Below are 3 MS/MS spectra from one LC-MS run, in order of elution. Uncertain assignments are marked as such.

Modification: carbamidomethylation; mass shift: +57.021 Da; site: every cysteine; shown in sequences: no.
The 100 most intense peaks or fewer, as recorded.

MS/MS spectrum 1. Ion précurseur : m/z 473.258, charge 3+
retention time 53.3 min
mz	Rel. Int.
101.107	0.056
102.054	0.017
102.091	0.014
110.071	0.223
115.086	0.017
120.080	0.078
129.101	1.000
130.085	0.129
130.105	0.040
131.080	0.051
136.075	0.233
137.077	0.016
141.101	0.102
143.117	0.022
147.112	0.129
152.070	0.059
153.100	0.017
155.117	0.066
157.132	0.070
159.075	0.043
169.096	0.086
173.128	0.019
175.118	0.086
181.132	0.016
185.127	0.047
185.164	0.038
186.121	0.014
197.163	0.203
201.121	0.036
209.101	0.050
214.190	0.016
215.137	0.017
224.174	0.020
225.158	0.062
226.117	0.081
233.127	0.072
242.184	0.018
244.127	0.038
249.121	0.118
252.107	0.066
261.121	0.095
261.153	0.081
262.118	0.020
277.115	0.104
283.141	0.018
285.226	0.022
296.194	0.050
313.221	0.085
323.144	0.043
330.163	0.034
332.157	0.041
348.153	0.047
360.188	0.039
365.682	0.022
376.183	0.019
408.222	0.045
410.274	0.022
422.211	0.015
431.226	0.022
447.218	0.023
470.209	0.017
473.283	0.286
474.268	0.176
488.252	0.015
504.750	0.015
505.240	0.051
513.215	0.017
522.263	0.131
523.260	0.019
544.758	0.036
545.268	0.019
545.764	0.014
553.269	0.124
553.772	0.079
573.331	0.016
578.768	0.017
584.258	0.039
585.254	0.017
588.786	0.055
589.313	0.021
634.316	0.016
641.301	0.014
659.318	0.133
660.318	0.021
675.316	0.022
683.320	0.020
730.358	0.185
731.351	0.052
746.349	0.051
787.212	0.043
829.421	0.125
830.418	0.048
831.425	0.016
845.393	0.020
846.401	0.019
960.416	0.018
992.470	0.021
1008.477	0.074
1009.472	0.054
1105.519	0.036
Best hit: no confident match
Observed mass: 1416.752 Da

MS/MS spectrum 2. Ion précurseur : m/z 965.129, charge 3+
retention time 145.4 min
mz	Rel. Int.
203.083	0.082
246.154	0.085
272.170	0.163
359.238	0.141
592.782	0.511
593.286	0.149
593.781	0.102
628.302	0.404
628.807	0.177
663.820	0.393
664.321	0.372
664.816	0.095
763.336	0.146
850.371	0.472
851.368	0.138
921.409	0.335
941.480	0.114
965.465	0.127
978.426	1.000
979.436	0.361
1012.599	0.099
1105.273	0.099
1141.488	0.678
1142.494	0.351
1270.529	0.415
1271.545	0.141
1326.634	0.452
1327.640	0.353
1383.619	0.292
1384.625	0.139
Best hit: ILGPGAGEM[+15.9949]VNEAALALEYGASCEDIAR [possible, 60%] or ILGP[+15.9949]GAGEMVNEAALALEYGASCEDIAR [unlikely, 30%]
Observed mass: 2892.365 Da
Fragment ions (top candidate):
y2 246.154
y3 359.238
y6 763.336
y7 850.371
y8 921.409
y9 978.426
y10 1141.488
y11 1270.529
y12 1383.619
b10 941.480
b14 1326.634
y7 M+1 851.368
y9 M+1 979.436
y10 M+1 1142.494
b14 M+1 1327.640
y12 M+1 1384.625

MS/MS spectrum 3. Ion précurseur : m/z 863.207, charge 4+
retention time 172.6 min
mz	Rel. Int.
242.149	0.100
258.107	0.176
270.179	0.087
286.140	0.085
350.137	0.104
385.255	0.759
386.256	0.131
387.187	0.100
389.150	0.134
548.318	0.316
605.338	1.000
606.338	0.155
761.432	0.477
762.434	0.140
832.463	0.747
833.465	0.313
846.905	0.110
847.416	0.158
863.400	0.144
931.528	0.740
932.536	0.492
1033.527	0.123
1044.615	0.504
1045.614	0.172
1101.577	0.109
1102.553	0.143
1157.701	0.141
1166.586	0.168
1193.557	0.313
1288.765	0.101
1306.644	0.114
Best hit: LQVEHPVTECITGLDLVQEMILVAK[+27.9949]GYPLR [possible, 40%] or anything else [possible, 60%]
Observed mass: 3448.799 Da
Fragment ions:
y3 385.255
y4 548.318
y5 605.338
y6 761.432
y7 832.463
y8 931.528
y9 1044.615
y10 1157.701
b2 242.149
b9 1033.527
b10 1193.557
b11 1306.644
b15^2+ 846.905
internal QE 258.107
internal GLD 286.140
internal TGLD 387.187
internal QEM 389.150
y3 M+1 386.256
y5 M+1 606.338
y6 M+1 762.434
y7 M+1 833.465
y8 M+1 932.536
y9 M+1 1045.614

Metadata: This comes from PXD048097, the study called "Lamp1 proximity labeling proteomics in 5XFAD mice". In terms of species, the sample is from Mus musculus. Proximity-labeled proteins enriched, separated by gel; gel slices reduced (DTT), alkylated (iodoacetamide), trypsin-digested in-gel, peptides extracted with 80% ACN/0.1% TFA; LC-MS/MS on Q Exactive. The protein sample was treated with trypsin for digestion. Mass spectrometer Q Exactive, fragmentation HCD.